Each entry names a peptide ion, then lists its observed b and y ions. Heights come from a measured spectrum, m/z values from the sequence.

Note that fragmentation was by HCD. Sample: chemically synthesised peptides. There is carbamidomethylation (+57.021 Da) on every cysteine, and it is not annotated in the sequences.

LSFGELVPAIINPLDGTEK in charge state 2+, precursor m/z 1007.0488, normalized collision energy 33
> 147.113	0.01 "y1"
> 201.123	0.03 "b2"
> 405.213	0.02 "b4"
> 434.225	0.10 "y4"
> 534.256	0.17 "b5"
> 549.251	0.06 "y5"
> 647.340	0.09 "b6"
> 746.408	0.06 "b7"
> 759.388	0.40 "y7"
> 873.431	0.17 "y8"
> 986.515	0.10 "y9"
> 1099.599	0.05 "y10"
> 1170.636	0.03 "y11"
> 1267.689	1.00 "y12"
> 1366.758	0.10 "y13"
> 1479.842	0.05 "y14"

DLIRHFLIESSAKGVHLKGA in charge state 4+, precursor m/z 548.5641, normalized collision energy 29
> 147.076	0.20 "y2"
> 229.118	0.60 "b2"
> 275.171	0.19 "y3"
> 318.185	0.16 "b5++"
> 341.206	0.19 "y7++"
> 342.202	0.11 "b3"
> 388.255	0.13 "y4"
> 391.719	0.78 "b6++"
> 405.253	0.07 "y8++"
> 432.914	0.15 "y13+++"
> 448.261	1.00 "b7++"
> 504.284	0.22 "b13+++"
> 504.803	0.56 "b8++"
> 519.631	0.16 "y15+++"
> 525.314	0.29 "y5"
> 527.804	0.49 "y11++"
> 556.314	0.09 "b15+++"
> 569.324	0.36 "b9++"
> 592.325	0.93 "y12++"
> 602.000	0.14 "b16+++"
> 617.351	0.13 "y17+++"
> 635.362	0.56 "b5"
> 648.867	0.98 "y13++"
> 655.046	0.36 "y18+++"
> 681.404	0.16 "y7"
> 682.393	0.22 "b18+++"
> 701.401	0.12 "b19+++"
> 705.409	0.32 "y14++"
> 778.943	0.11 "y15++"
> 782.431	0.27 "b6"
> 784.433	0.10 "b14++"
> 895.515	0.20 "b7"

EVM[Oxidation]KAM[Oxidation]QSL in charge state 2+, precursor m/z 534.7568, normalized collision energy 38
> 132.102	1.00 "y1"
> 219.134	0.94 "y2"
> 229.118	0.26 "b2"
> 347.184	0.31 "y6++"
> 376.154	0.09 "b3"
> 504.249	0.03 "b4"
> 565.265	0.04 "y5"
> 575.286	0.12 "b5"
> 693.360	0.23 "y6"
> 722.321	0.09 "b6"
> 840.395	0.15 "y7"